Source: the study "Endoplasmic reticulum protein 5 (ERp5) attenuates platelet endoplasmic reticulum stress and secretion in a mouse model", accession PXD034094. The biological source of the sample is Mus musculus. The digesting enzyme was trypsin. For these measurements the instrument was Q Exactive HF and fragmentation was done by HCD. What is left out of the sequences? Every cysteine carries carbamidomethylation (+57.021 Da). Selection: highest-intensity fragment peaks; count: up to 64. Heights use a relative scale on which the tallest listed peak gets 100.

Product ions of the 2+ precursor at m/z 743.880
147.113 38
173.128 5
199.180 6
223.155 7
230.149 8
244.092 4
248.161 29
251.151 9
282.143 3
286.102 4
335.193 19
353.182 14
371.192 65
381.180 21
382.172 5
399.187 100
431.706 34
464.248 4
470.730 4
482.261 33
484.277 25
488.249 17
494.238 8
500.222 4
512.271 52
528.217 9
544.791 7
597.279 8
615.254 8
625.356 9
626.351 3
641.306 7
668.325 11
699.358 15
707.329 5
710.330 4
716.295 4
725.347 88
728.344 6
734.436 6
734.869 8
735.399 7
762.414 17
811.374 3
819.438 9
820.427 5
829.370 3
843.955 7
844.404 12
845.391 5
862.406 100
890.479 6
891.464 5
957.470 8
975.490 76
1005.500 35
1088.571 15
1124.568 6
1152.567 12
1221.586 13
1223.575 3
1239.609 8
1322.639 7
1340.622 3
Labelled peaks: y1 at 147.113, int(LH-CO) at 223.155, y2-H2O at 230.149, int(GAD) at 244.092, y2 at 248.161, int(LH) at 251.151, b3 at 286.102, y3 at 335.193, a4 at 371.192, b4-H2O at 381.180, b4 at 399.187, y8++ at 431.706, y4-H2O at 464.248, y4 at 482.261, a5 at 484.277, y9++ at 488.249, b5 at 512.271, y10++ at 544.791, b6 at 625.356, y6 at 668.325, y7 at 725.347, p-H2O++ at 734.869, b7 at 762.414, b8 at 819.438, y8 at 862.406, b9 at 890.479, y9-H2O at 957.470, y9 at 975.490, b10 at 1005.500, y10 at 1088.571, a11 at 1124.568, b11 at 1152.567, b12-H2O at 1221.586, b12 at 1239.609, b13-H2O at 1322.639
Best match: (pyro)-QSSLILHGADFSTK
Est. probability: 99%
Modified residues: cyclisation to pyroglutamate on the N-terminus
Bond coverage: 11 of 13
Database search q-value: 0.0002